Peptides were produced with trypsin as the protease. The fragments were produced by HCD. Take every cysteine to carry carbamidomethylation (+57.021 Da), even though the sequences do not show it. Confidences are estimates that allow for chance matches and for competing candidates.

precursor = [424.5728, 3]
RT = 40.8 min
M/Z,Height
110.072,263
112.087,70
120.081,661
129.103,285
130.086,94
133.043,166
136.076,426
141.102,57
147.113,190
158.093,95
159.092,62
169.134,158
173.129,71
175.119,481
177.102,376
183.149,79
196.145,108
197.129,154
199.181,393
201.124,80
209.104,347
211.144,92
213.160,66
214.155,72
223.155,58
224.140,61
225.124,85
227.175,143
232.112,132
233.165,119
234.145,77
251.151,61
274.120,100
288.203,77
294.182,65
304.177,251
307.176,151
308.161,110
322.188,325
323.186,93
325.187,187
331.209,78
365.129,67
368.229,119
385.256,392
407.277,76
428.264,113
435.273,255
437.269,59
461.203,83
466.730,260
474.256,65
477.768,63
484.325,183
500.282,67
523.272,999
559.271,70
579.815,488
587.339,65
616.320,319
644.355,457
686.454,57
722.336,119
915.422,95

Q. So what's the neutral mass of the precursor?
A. Using (m/z − 1.00728) × 3, the mass is 1270.697 Da.

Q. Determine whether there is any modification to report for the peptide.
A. Modifications to report: none.

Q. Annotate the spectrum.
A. 112.087 imm R-NH3, 133.043 imm C(cam), 158.093 y1-NH3, 159.092 imm W, 175.119 y1, 199.181 a2, 227.175 b2, 466.730 y7(2+), 523.272 y8(2+), 579.815 y9(2+), 616.320 y5, 915.422 y7-NH3

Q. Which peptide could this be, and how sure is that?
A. LLLCRPWASR (prob. 99%)

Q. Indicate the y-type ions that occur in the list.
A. y1, y5, y7, y8 and y9.

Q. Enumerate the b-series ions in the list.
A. b2.

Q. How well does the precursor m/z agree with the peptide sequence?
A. The m/z calculates to 424.5729, so the error is -0.2 ppm.